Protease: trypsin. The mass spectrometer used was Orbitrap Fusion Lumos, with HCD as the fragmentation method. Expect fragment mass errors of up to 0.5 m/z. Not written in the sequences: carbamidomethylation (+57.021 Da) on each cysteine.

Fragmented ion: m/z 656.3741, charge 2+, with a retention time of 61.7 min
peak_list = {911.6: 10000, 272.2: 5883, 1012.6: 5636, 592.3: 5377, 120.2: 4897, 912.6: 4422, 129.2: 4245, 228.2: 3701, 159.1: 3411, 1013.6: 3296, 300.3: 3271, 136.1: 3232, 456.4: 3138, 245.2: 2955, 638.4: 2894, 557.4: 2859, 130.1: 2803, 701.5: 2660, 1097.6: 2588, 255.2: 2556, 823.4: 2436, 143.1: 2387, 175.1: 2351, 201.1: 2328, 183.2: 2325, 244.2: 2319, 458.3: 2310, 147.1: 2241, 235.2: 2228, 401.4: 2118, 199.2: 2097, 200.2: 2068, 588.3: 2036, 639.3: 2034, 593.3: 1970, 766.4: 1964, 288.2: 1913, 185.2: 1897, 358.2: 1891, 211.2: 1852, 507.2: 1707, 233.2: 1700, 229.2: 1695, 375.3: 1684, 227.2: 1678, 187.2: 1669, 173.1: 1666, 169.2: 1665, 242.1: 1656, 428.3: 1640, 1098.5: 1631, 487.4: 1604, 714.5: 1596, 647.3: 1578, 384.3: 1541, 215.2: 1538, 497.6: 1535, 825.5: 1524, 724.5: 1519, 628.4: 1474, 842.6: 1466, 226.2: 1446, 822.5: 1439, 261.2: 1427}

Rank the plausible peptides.
WLTPLLNGEIR
Match probability: 99%

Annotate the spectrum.
y(1)+: 175.1
y(2)+: 288.2
y(5)+: 588.3
y(6)+: 701.5
y(8)+: 911.6
y(8)++: 456.4
y(9)+: 1012.6
b(2)+: 300.3
b(3)+: 401.4
b(6)+: 724.5
a(2)+: 272.2
precursor-H2O++: 647.3
y(8)+ M+1: 912.6
y(9)+ M+1: 1013.6